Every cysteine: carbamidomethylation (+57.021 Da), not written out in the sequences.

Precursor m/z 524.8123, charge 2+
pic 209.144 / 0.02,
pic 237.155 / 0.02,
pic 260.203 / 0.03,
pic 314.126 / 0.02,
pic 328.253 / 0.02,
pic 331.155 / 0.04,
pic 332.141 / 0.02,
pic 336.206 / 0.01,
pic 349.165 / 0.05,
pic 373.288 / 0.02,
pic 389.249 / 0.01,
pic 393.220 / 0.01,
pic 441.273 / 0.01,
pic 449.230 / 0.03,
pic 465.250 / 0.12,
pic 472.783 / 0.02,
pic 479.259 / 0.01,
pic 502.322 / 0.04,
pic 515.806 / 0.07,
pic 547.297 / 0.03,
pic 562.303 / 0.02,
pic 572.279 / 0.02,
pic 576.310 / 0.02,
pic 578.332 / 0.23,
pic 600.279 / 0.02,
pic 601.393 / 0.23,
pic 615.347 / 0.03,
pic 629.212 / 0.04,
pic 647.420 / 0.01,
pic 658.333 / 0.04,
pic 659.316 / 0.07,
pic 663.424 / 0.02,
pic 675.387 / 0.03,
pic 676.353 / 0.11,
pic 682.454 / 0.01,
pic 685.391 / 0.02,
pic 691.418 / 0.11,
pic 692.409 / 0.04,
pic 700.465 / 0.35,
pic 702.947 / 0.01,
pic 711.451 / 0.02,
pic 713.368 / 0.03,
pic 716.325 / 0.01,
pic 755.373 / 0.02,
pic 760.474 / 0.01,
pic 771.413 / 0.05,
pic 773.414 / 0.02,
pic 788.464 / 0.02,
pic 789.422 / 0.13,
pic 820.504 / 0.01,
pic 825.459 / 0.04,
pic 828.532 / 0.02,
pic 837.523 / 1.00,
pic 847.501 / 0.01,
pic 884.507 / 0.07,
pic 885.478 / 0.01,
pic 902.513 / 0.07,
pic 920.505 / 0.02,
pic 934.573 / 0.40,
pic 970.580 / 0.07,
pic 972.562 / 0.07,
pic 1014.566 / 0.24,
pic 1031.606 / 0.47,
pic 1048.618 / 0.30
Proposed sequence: NPHVVELLK
Confidence: 99%
Other candidates: -
Mods: none
Molecular formula: C48H81N13O13
Calculated monoisotopic mass: 1047.6077 Da
Error: +2.3 ppm
Matched intensity: 65%
Bonds covered: 8 of 8
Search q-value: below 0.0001
Explained peaks: 331.16 = b(3)-18, 332.14 = b(3)-17, 336.21 = int HVV, 349.17 = b(3), 373.29 = y(3), 441.27 = int VVEL, 465.25 = int HVVE, 502.32 = y(4), 515.81 = p-18^2, 547.30 = b(5), 562.30 = int PHVVE, 601.39 = y(5), 658.33 = b(6)-18, 659.32 = b(6)-17, 675.39 = int PHVVEL, 676.35 = b(6), 682.45 = y(6)-18, 700.47 = y(6), 771.41 = b(7)-18, 789.42 = b(7), 820.50 = y(7)-17, 837.52 = y(7), 884.51 = b(8)-18, 885.48 = b(8)-17, 902.51 = b(8), 934.57 = y(8), 1048.62 = p

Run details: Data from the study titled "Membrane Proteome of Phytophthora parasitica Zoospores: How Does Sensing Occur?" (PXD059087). Source species: Phytophthora nicotianae. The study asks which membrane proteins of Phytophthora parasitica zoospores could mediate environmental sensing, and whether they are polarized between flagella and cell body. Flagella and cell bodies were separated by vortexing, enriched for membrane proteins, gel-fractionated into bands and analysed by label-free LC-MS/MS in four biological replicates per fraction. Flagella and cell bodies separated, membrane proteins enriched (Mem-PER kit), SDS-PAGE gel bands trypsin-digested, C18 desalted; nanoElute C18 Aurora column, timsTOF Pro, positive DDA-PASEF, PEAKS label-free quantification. Conditions of this sample: material: zoospore flagella membrane fraction; time: zoospore stage; medium: V8 liquid medium, then 2% water agar for 7 days, zoospores released in water; extract: membrane-enriched (Mem-PER), SDS-PAGE gel band in-gel tryptic digest. Enzymatic digestion was performed using trypsin. Instrument used: timsTOF Pro.